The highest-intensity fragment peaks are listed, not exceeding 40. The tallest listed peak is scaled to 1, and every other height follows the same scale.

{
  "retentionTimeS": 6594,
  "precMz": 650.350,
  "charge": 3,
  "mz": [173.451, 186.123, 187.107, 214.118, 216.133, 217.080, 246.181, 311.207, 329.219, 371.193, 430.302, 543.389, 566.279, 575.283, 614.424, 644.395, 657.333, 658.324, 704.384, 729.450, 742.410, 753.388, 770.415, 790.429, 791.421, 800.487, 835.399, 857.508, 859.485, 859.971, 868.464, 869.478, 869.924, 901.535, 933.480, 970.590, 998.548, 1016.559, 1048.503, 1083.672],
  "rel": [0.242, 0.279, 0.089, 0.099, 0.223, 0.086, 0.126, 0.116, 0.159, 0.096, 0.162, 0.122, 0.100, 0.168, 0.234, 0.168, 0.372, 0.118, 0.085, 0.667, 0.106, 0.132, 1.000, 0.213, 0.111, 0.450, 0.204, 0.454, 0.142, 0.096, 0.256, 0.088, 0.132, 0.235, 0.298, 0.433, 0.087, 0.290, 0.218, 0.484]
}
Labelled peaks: 246.181 = y2; 430.302 = y4; 543.389 = y5; 614.424 = y6; 729.450 = y7; 800.487 = y8; 901.535 = y9; 1016.559 = y10; 868.464 = y16(2+); 214.118 = b2; 657.333 = b6; 770.415 = b7; 933.480 = b8; 1048.503 = b9; 575.283 = b10(2+); 998.548 = y10-H2O; 753.388 = b7-NH3; 566.279 = b10-H2O(2+); 186.123 = a2; 217.080 = int. DT; 371.193 = int. ADAI
Possible peptides:
- NVDRTALYDTADAIALVK: near certain
Calculated monoisotopic mass: 1948.0266 Da | Backbone bonds with an ion: 11 of 17 | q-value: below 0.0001 | Source protein: Large ribosomal subunit protein uL1 (rplA, C0DBQ8) | Location: 13-30 | Organism: [Clostridium] asparagiforme

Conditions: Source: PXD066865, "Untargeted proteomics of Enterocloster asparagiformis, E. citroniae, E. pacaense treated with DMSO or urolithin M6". The sample: material: cell lysate; treatment: vehicle (DMSO); time: 4 h. Protease: trypsin. Source instrument: Orbitrap Fusion.